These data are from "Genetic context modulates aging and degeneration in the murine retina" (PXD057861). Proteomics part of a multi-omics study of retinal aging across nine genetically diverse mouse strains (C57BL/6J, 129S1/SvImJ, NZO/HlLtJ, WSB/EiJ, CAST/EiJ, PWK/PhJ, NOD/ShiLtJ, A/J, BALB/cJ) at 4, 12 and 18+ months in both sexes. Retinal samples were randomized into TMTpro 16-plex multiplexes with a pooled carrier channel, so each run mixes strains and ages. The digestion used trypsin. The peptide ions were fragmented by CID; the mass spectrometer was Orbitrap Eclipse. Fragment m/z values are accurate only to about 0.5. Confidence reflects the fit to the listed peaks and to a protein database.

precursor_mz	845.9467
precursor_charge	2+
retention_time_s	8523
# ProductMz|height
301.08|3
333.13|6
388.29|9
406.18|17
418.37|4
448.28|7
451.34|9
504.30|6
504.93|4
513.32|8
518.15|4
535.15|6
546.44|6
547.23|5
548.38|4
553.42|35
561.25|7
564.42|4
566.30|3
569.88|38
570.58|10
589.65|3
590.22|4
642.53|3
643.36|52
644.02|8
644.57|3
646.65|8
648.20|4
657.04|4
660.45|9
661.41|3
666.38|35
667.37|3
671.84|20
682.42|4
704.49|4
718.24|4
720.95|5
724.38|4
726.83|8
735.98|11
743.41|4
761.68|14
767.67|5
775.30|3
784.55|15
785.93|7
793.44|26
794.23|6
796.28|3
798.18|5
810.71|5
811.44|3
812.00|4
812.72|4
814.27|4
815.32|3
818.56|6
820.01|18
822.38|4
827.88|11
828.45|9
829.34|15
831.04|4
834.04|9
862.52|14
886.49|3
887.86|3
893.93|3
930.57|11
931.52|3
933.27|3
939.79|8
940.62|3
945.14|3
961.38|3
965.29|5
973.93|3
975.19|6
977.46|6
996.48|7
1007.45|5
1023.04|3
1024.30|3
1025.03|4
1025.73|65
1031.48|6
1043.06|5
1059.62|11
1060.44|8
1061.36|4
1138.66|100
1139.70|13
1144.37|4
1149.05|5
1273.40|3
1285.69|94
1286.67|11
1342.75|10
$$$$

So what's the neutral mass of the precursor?
1689.879 Da, calculated as (m/z − 1.00728) × 2.

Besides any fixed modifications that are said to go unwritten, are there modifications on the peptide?
Yes, as follows: a TMTpro tag on the N-terminus.

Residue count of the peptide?
Length: 12 residues.

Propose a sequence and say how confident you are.
(+304.21)-LELTTYLFGQDS
Est. probability: 0.99
Other contenders: -

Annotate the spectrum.
406.18 y4+, 553.42 y5+, 666.38 y6+, 829.34 y7+, 930.57 y8+, 1031.48 y9+, 418.37 b1+, 660.45 b3+, 761.68 b4+, 862.52 b5+, 1025.73 b6+, 1138.66 b7+, 1285.69 b8+, 1342.75 b9+, 388.29 y4-H2O+, 811.44 y7-H2O+, 642.53 b3-H2O+, 743.41 b4-H2O+, 661.41 b3+ isotope, 667.37 y6+ isotope, 931.52 y8+ isotope, 1139.70 b7+ isotope, 1286.67 b8+ isotope

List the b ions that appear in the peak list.
b1, b3, b4, b5, b6, b7, b8 and b9.